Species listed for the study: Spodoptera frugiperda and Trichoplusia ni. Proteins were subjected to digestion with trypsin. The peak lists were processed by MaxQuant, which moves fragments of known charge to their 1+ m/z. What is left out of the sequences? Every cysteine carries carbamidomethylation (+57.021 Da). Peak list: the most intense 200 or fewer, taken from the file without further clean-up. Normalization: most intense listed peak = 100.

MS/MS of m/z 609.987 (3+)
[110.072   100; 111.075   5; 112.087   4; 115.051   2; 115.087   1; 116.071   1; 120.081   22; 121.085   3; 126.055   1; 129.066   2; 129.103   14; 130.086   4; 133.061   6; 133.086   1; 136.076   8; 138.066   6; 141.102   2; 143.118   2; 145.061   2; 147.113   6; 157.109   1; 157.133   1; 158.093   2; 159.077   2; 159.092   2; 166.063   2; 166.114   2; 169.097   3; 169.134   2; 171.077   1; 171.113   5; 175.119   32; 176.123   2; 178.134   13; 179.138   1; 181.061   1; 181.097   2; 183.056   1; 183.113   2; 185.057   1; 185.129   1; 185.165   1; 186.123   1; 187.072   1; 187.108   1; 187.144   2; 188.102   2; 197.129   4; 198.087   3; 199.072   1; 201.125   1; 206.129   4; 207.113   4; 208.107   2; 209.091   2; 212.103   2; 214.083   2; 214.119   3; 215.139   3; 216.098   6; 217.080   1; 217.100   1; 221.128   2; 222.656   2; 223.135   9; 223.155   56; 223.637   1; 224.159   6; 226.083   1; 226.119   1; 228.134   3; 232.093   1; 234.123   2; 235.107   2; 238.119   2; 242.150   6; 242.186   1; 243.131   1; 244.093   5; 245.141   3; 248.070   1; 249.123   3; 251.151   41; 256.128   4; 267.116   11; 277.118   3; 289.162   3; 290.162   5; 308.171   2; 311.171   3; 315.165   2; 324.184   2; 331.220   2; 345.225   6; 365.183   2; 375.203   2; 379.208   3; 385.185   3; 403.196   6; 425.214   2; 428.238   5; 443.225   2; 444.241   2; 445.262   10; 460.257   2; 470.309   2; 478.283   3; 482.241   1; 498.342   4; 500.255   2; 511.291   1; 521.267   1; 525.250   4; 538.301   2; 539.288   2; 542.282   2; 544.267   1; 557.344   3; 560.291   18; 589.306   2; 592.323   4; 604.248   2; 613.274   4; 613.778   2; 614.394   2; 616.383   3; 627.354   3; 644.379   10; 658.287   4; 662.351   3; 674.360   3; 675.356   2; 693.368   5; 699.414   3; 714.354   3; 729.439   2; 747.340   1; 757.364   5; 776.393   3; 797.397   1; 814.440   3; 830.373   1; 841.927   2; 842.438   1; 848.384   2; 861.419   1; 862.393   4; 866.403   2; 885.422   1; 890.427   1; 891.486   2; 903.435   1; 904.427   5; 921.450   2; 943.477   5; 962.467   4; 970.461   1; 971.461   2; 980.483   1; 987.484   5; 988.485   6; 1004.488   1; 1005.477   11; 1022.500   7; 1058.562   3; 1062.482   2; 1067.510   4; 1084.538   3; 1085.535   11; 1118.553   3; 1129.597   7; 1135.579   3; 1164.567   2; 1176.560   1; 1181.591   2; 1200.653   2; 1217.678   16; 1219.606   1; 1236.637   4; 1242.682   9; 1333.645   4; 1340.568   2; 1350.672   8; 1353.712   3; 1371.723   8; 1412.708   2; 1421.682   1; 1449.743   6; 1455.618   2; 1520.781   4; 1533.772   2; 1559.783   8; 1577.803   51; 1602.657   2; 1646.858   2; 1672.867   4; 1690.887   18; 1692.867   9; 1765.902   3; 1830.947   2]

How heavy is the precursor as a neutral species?
With 1.00728 as the proton mass, (m/z − 1.00728) × 3 = 1826.939 Da.

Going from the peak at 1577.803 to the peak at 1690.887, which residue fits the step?
The step is 113.084; leucine or isoleucine (L/I) has residue mass 113.084 and matches it.

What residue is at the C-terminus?
The residue is arginine (R).

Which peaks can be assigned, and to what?
110.072 imm(H), 223.155 a2, 1577.803 y14, 251.151 b2, 175.119 y1, 120.081 imm(F), 1690.887 y15, 560.291 y4, 1005.477 y8-NH3, 445.262 y3, 223.135 y3++, 1350.672 y11, 1559.783 y14-H2O, 1022.500 y8, 242.150 internal LGA, 224.159 a2 iso1, 1449.743 y12, 216.098 internal NT, 290.162 b3-H2O, 757.364 y6-NH3, 111.075 imm(H) iso1, 904.427 y7-NH3, 428.238 y3-NH3, 171.113 internal LG, 693.368 b7, 592.323 b6, 112.087 imm(R-NH3), 1672.867 y15-H2O, 1520.781 y13, 658.287 y5-NH3, 1333.645 y11-NH3, 1236.637 y10, 197.129 internal TI-H2O, 249.123 internal TF, 214.119 internal VN, 215.139 internal TI, 228.134 internal GAV, 1135.579 y9, 198.087 internal NT-H2O, 379.208 b4, 121.085 imm(F) iso1, 1118.553 y9-NH3, 166.114 y2++, 187.144 internal TI-CO, 176.123 y1 iso1, 315.165 internal VNT, 143.118 internal LG-CO, 331.220 y2, 158.093 y1-NH3, 308.171 b3, 221.128 internal TF-CO, 921.450 y7, 542.282 y4-H2O, 129.066 internal GA, 188.102 internal NT-CO, 223.637 y3++ iso1, 157.109 y1-H2O, 1004.488 y8-H2O, 1219.606 y10-NH3, 903.435 y7-H2O, 217.100 internal NT iso1, 186.123 internal VN-CO

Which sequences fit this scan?
HLGAVNTITFVDDNRR [99%]

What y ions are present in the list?
y1, y2, y3, y4, y7, y8, y9, y10, y11, y12, y13, y14 and y15.

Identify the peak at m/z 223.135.
The ion at m/z 223.135 is y3++, corresponding to the last 3 residues (NRR), charge 2+.

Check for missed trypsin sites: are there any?
1, after R15.